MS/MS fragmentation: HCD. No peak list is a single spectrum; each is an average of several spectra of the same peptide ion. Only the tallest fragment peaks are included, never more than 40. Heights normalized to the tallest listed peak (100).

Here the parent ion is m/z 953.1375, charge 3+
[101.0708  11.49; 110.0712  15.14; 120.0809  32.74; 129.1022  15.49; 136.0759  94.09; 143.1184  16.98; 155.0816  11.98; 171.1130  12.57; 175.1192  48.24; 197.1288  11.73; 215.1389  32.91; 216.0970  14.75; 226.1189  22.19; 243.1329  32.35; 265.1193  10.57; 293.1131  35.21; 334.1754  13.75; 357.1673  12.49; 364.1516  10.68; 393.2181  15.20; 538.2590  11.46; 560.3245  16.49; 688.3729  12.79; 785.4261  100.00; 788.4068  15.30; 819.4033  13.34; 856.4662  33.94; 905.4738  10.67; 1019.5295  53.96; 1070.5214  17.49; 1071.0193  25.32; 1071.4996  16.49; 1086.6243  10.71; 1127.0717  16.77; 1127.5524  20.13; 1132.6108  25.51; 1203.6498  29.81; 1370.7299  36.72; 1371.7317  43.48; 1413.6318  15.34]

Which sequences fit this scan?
{"IENTFLSEDQVDQLALYAPQATVNR plus a sodium ion in place of a proton (+21.982 Da), site not determined": "99%"}

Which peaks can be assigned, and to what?
101.07,immonium Q
120.08,immonium F
136.08,immonium Y
175.12,y1
215.14,a2
216.10,int. NT
226.12,int. PQ
243.13,b2
393.22,y7^2+
560.32,y5
688.37,y6
785.43,y7
856.47,y8
1019.53,y9
1070.52,y19^2+
1071.02,y19^2+ isotope
1127.07,y20^2+
1132.61,y10
1203.65,y11
1413.63,b12

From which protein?
Aspartate carbamoyltransferase regulatory chain (pyrI, P0A7F3), residues 61 to 85.

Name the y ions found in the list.
y1, y5, y6, y7, y8, y9, y10, y11, y19 and y20.

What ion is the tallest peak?
The ion y7 accounts for m/z 785.4261: the last 7 residues (PQATVNR), charge 1+.

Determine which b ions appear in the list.
b2 and b12.